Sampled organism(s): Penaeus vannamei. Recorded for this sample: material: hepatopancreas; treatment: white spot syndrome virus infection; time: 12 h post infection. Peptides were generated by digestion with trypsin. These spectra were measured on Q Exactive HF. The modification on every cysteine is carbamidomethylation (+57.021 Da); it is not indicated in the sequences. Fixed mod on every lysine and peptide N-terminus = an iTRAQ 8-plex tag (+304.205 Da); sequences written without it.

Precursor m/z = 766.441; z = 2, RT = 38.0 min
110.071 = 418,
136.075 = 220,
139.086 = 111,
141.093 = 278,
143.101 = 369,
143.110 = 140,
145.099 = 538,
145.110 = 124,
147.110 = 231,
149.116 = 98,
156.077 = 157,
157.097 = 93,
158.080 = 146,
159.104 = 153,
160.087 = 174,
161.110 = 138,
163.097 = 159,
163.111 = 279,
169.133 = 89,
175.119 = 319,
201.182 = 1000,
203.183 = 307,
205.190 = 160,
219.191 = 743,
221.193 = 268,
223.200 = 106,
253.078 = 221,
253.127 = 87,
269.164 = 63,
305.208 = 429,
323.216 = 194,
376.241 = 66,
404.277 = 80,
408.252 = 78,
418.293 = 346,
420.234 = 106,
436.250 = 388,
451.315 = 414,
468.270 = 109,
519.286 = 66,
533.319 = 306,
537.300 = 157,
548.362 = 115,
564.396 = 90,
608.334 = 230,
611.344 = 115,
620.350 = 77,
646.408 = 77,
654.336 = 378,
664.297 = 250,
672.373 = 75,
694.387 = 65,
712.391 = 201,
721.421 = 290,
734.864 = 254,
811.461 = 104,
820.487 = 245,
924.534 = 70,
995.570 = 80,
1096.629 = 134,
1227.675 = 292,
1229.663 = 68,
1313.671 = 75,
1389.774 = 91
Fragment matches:
cleaved tag: 305.208
a1: 408.252
b1: 436.250
y1: 451.315
b2-H2O: 519.286
b2: 537.300
b3: 608.334
y2: 611.344
y3-H2O: 694.387
y3: 712.391
b4: 721.421
y4: 811.461
b5: 820.487
y5: 924.534
y6: 995.570
y7: 1096.629
Proposed peptide: MTALVTCK, near certain, 99%
Chemical formula: C52[13C]14H118N16[15N]2O18S2 | Theoretical neutral mass: 1530.8723 Da | Matched intensity: 23% | Protein: Tyrosine--tRNA ligase (C7M84_002630, A0A3R7MJV2) | Position in protein: 589-596 | Species: Penaeus vannamei | Neutral mass: 1530.867 Da